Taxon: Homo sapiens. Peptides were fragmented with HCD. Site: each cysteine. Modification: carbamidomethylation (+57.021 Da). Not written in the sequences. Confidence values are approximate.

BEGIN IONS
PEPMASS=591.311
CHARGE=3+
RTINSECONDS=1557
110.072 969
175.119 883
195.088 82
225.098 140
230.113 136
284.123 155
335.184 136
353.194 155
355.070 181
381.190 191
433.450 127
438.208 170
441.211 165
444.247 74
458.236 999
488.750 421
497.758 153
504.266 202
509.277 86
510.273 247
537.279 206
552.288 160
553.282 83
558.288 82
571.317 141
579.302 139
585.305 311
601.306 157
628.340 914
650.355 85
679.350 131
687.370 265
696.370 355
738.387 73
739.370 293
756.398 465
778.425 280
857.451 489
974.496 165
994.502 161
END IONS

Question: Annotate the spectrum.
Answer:
m/z 175.12: y1 +R
m/z 458.24: y4 +PAD
m/z 571.32: y5 +L
m/z 628.34: y6 +G
m/z 756.40: y7 +Q
m/z 857.45: y8 +T
m/z 994.50: y9 +H
m/z 497.76: y9^2
m/z 696.37: y13^2
m/z 510.27: y14^3 +H
m/z 558.29: y16^3 +GS
m/z 381.19: b4
m/z 438.21: b5 +G
m/z 537.28: b6 +V
m/z 650.36: b7 +L
m/z 778.43: b8 +Q
m/z 601.31: b12^2
m/z 441.21: y4-NH3
m/z 738.39: y7-H2O
m/z 739.37: y7-NH3
m/z 488.75: y9-H2O^2
m/z 553.28: y10-NH3^2
m/z 687.37: y13-H2O^2
m/z 353.19: a4
m/z 585.31: prec-H2O^3
m/z 195.09: int HG
m/z 225.10: int SH
m/z 230.11: int TQ
m/z 284.12: int PAD
m/z 110.07: imm(H)

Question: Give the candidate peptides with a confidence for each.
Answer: {"VGSHGVLQHTQGLPADR": "confident"}